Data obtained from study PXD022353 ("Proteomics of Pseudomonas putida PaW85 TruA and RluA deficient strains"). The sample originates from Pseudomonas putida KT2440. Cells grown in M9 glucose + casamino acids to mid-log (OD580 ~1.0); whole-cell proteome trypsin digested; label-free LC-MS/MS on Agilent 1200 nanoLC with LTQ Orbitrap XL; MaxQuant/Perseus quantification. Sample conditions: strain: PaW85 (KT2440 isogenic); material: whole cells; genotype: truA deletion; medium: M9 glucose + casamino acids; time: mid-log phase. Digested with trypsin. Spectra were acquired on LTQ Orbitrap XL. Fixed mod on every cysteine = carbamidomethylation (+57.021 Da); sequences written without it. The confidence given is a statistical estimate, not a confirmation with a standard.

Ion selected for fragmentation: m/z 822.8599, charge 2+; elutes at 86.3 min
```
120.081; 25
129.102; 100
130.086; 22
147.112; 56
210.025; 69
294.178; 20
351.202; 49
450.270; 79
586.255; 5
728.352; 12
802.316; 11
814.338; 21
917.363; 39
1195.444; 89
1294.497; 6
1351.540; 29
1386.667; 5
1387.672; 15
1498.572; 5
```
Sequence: RAENDTDDYDVGFK, 0.90
Mods: none | Formula: C69H101N19O28 | Precursor error: -0.7 ppm | Share of listed intensity explained: 84% | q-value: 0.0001 | Organism: Pseudomonas putida | Neutral mass: 1643.705 Da | Residues the ladder does not order: R1-D5, T6-D8, Y9-D10
Matched peaks:
m/z 147.11: y1
m/z 294.18: y2
m/z 351.20: y3
m/z 450.27: y4
m/z 728.35: y6
m/z 586.26: b5
m/z 917.36: b8
m/z 1195.44: b10
m/z 1294.50: b11
m/z 1351.54: b12
m/z 129.10: y1-H2O
m/z 130.09: y1-NH3
m/z 814.34: precursor-NH3++
m/z 120.08: Imm-F